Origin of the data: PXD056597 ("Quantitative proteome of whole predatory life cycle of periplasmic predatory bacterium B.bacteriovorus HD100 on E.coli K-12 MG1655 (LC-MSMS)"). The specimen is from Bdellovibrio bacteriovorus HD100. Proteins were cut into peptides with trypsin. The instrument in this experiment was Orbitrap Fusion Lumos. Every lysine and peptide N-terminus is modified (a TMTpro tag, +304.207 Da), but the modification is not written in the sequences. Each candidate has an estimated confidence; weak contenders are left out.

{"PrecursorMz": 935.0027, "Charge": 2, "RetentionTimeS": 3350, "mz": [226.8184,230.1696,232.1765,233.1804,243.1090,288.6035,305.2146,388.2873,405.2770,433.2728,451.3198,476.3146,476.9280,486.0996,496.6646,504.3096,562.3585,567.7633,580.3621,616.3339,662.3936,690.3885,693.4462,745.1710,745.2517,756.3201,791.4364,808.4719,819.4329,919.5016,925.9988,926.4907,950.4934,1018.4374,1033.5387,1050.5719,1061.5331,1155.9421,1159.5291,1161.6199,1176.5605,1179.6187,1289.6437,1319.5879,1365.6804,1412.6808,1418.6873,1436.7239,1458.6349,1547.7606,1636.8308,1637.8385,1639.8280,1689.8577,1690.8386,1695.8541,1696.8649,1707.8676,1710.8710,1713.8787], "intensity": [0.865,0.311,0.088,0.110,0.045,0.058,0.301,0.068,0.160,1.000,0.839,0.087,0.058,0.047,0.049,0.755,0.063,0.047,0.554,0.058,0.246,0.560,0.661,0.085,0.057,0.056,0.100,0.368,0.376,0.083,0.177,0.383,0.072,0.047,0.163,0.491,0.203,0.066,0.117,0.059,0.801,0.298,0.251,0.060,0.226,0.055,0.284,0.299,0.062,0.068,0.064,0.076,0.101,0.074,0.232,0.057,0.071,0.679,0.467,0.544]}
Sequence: QAWENQDIEK - firm
Modifications: only the fixed ones; Chemical formula: C70[13C]14H131N17[15N]4O26; Theoretical neutral mass: 1867.9925 Da; Precursor mass error: -0.9 ppm; Matched intensity: 65%; Backbone bonds with an ion: 8 of 9; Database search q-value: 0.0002; From protein: Uncharacterized conserved (Bd1075, Q6MNZ7); Species: Bdellovibrio bacteriovorus
Explained peaks:
m/z 433.2728: b1
m/z 451.3198: y1
m/z 1176.5605: b7
m/z 504.3096: b2
m/z 693.4462: y3
m/z 690.3885: b3
m/z 580.3621: y2
m/z 1050.5719: y6
m/z 926.4907: precursor-NH3++
m/z 819.4329: b4
m/z 808.4719: y4
m/z 305.2146: tag ion
m/z 1436.7239: y9
m/z 1179.6187: y7
m/z 1418.6873: b9
m/z 1289.6437: b8
m/z 662.3936: a3
m/z 1061.5331: b6
m/z 925.9988: precursor-H2O++
m/z 1033.5387: y6-NH3
m/z 405.2770: a1
m/z 1159.5291: b7-NH3
m/z 791.4364: a4
m/z 476.3146: a2
m/z 919.5016: y5-NH3
m/z 243.1090: int NQ